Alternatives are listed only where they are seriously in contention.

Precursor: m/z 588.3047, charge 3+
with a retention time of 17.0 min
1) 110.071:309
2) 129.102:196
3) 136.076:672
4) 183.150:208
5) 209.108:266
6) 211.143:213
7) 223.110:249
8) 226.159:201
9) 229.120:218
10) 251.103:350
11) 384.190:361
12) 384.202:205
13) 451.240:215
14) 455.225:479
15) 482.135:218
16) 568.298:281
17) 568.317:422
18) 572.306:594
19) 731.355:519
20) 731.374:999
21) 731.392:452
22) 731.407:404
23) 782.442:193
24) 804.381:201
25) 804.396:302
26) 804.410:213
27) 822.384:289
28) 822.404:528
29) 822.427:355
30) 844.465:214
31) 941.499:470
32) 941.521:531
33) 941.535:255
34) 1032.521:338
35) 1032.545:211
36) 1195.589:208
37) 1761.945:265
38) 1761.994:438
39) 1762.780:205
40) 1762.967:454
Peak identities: y3 = 384.190, y4 = 455.225, y5 = 568.317, y6 = 731.374, y7 = 844.465, y8 = 941.499, b2 = 251.103, b8 = 822.404, b10 = 1032.545, b11 = 1195.589, y2-H2O = 229.120, b8-H2O = 804.396, a2 = 223.110, int PL-CO = 183.150, int PL = 211.143, int PKATSS = 572.306, imm(H) = 110.071, imm(Y) = 136.076
Proposed peptides:
* YSPKATSSPLYLAHEV, probability 0.90
Modified residues: none
Elemental formula: C81H123N19O25
Theoretical neutral mass: 1761.8938 Da
Order not shown by the fragments: Y1-S2, P3-S8, H14-V16

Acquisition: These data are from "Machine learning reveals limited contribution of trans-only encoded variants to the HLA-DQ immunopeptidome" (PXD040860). The specimen is from Homo sapiens. HLA-DQ-bound peptides were purified with an HLA-DQ-specific antibody from 16 HLA-homozygous B lymphoblastoid cell lines covering 14 frequent HLA-DQ molecules. The data were used to train and evaluate a peptide presentation predictor and to test whether trans-only HLA-DQ alpha/beta variants contribute to the HLA-DQ immunopeptidome. Each cell line's eluate was fractionated by reversed-phase HPLC, and each fraction was run separately. Conditions of this sample: run type: fraction series; strain: IHW09090; material: HLA-homozygous B lymphoblastoid cells; medium: RPMI with 15% fetal bovine serum and sodium pyruvate; extract: HLA-DQ-bound peptides (SPVL3 antibody affinity eluate); fraction: RP-HPLC fraction 21. Protease digestion: not performed. Spectrometer: TripleTOF 5600.